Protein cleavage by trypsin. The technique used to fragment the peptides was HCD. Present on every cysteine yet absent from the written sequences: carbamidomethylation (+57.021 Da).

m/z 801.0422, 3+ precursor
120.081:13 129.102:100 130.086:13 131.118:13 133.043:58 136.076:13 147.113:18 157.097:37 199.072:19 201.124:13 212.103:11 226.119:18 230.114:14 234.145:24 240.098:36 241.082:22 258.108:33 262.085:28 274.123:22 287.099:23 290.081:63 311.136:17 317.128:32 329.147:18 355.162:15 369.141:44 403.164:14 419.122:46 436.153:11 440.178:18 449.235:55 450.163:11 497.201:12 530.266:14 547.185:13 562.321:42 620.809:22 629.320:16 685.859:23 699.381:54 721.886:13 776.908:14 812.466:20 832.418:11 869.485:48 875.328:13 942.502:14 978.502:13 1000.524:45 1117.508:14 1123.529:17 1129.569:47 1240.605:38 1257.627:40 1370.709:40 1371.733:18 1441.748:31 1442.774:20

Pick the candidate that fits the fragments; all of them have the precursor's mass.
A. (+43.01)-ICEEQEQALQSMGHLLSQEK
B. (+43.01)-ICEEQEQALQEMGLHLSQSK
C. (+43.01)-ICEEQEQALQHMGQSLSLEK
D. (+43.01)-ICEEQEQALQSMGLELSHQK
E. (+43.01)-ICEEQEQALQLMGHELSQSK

B, namely (+43.01)-ICEEQEQALQEMGLHLSQSK. Series b and y, matched ions: 9 for A, 16 for B, 9 for C, 9 for D and 12 for E.

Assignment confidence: secure
Assigned peaks: 129.102 [a1]; 130.086 [y1-NH3]; 133.043 [C(cam) immonium]; 147.113 [y1]; 157.097 [b1]; 201.124 [int LS]; 230.114 [int EQ-CO]; 234.145 [y2]; 240.098 [int EQ-H2O]; 258.108 [int EQ]; 262.085 [int CE-CO]; 290.081 [int CE]; 311.136 [int EQA-H2O]; 317.128 [b2]; 329.147 [int EQA]; 419.122 [int CEE]; 449.235 [y4]; 547.185 [int CEEQ]; 562.321 [y5]; 620.809 [y11-NH3 2+]; 629.320 [y11 2+]; 685.859 [y12 2+]; 699.381 [y6]; 812.466 [y7]; 869.485 [y8]; 1000.524 [y9]; 1129.569 [y10]; 1240.605 [y11-NH3]; 1257.627 [y11]; 1370.709 [y12]; 1441.748 [y13]